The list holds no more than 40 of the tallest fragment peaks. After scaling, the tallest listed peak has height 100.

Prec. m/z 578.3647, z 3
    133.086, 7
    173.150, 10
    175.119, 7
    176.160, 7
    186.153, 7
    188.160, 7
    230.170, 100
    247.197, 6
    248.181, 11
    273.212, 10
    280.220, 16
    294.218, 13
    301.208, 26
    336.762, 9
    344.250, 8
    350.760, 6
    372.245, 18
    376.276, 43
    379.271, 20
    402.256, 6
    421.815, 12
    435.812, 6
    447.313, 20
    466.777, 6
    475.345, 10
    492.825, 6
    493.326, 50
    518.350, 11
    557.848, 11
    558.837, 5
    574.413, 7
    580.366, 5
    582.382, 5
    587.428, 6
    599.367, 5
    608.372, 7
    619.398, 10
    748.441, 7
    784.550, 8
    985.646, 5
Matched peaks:
- y1 +K(+229.16), 376.276
- y2 +A, 447.313
- y3 +A, 518.350
- y4 +T, 619.398
- y5 +E, 748.441
- b1 +(+229.16)-K(+229.16), 587.428
- b1 2+, 294.218
- b2 2+ +L, 350.760
- b3 2+ +G, 379.271
- b4 2+ +L, 435.812
- b5 +D, 985.646
- b5 2+, 493.326
- b6 2+ +E, 557.848
- b7 2+ +T, 608.372
- b7-H2O 2+, 599.367
- cleaved tag, 230.170
Top candidate: (+229.16)-K(+229.16)LGLDETAAK(+229.16)
Match probability: 99%
PTMs: a TMT 6/10/11-plex tag on the N-terminus, a TMT 6/10/11-plex tag on K1 and a TMT 6/10/11-plex tag on K10
Molecular formula: C69[13C]12H140N15[15N]3O22
Theoretical neutral mass: 1732.0703 Da
Precursor mass error: +1.1 ppm
Cleavages seen: 9 of 9
Neutral mass: 1732.072 Da
Residues the ladder does not order: none

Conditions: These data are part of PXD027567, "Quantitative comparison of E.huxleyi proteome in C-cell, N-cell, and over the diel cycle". Taxonomy: Emiliania huxleyi. Protein digestion was performed with trypsin. Fragment spectra were generated by HCD and measured on Q Exactive HF.